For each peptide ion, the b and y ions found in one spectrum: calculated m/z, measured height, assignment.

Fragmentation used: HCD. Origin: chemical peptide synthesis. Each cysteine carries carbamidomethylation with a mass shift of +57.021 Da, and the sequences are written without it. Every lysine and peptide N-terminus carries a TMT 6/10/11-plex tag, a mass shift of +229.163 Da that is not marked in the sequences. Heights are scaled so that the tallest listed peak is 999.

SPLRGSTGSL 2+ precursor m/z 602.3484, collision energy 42
132.102(370) <y(1)>;
219.134(410) <y(2)>;
276.155(50) <y(3)>;
317.202(999) <b(1)>;
370.734(80) <b(5)^2>;
377.203(40) <y(4)>;
414.255(120) <b(2)>;
464.774(70) <b(7)^2>;
493.285(150) <b(8)^2>;
527.339(599) <b(3)>;
536.801(360) <b(9)^2>;
677.358(80) <y(7)>;
790.442(40) <y(8)>;
887.495(629) <y(9)>

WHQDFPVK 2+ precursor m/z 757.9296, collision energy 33
376.276(609) <y(1)>;
398.701(40) <b(4)^2>;
416.250(659) <b(1)>;
472.235(30) <b(5)^2>;
475.344(70) <y(2)>;
520.761(30) <b(6)^2>;
550.309(250) <y(7)^2>;
553.308(410) <b(2)>;
572.397(999) <y(3)>;
681.367(240) <b(3)>;
719.465(909) <y(4)>;
796.394(979) <b(4)>;
834.492(300) <y(5)>;
943.462(300) <b(5)>;
962.551(240) <y(6)>;
1099.610(270) <y(7)>;
1139.583(110) <b(7)>

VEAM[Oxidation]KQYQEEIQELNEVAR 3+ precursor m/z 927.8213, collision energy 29
175.119(999) <y(1)>;
246.156(122) <y(2)>;
329.239(707) <b(1)>;
345.224(560) <y(3)>;
458.281(950) <b(2)>;
474.267(195) <y(4)>;
517.309(146) <b(5)^2>;
529.318(268) <b(3)>;
581.339(317) <b(6)^2>;
588.310(341) <y(5)>;
662.870(487) <b(7)^2>;
676.354(97) <b(4)>;
701.394(853) <y(6)>;
726.900(463) <b(8)^2>;
791.421(463) <b(9)^2>;
830.437(512) <y(7)>;
855.942(853) <b(10)^2>;
912.484(439) <b(11)^2>;
958.495(999) <y(8)>;
976.514(317) <b(12)^2>;
1041.035(366) <b(13)^2>;
1053.555(487) <y(15)^2>;
1071.579(828) <y(9)>;
1097.577(122) <b(14)^2>;
1127.073(122) <y(16)^2>;
1154.598(122) <b(15)^2>;
1162.591(171) <y(17)^2>;
1200.622(804) <y(10)>;
1219.120(244) <b(16)^2>;
1227.113(292) <y(18)^2>;
1268.654(122) <b(17)^2>;
1304.172(122) <b(18)^2>;
1329.664(804) <y(11)>;
1457.723(609) <y(12)>;
1620.786(560) <y(13)>;
1748.845(146) <y(14)>

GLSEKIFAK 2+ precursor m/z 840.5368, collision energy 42
287.192(959) <b(1)>;
376.276(979) <y(1)>;
400.276(549) <b(2)>;
447.313(719) <y(2)>;
487.308(789) <b(3)>;
532.865(170) <y(5)^2>;
543.850(150) <b(6)^2>;
594.381(759) <y(3)>;
597.387(50) <y(6)^2>;
616.350(759) <b(4)>;
617.384(190) <b(7)^2>;
640.903(100) <y(7)^2>;
697.445(40) <y(8)^2>;
707.465(440) <y(4)>;
973.608(999) <b(5)>;
1064.723(130) <y(5)>;
1086.692(470) <b(6)>;
1193.766(70) <y(6)>;
1233.761(280) <b(7)>;
1280.798(110) <y(7)>;
1304.798(130) <b(8)>

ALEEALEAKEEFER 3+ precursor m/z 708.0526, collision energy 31
175.119(250) <y(1)>;
569.309(500) <y(7)^2>;
707.421(999) <b(9)^2>;
725.891(250) <y(10)^2>;
771.943(250) <b(10)^2>;
836.464(500) <b(11)^2>;
911.475(250) <y(13)^2>;
974.519(749) <b(13)^2>

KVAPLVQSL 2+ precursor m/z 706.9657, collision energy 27
132.102(20) <y(1)>;
219.134(50) <y(2)>;
347.193(90) <y(3)>;
427.797(10) <b(4)^2>;
446.261(20) <y(4)>;
484.339(140) <b(5)^2>;
533.873(410) <b(6)^2>;
587.428(30) <b(1)>;
597.902(999) <b(7)^2>;
641.418(559) <b(8)^2>;
656.398(110) <y(6)>;
686.497(50) <b(2)>;
727.435(30) <y(7)>;
757.534(140) <b(3)>;
967.670(60) <b(5)>;
1066.739(180) <b(6)>;
1194.797(20) <b(7)>

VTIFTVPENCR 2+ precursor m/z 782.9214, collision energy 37
175.119(460) <y(1)>;
329.239(999) <b(1)>;
335.150(130) <y(2)>;
430.286(909) <b(2)>;
449.193(549) <y(3)>;
543.370(579) <b(3)>;
578.235(30) <y(4)>;
675.288(799) <y(5)>;
690.439(569) <b(4)>;
774.356(110) <y(6)>;
791.486(759) <b(5)>;
875.404(380) <y(7)>;
890.555(320) <b(6)>;
1022.472(639) <y(8)>;
1116.650(50) <b(8)>;
1135.556(340) <y(9)>;
1236.604(919) <y(10)>;
1390.724(120) <b(10)>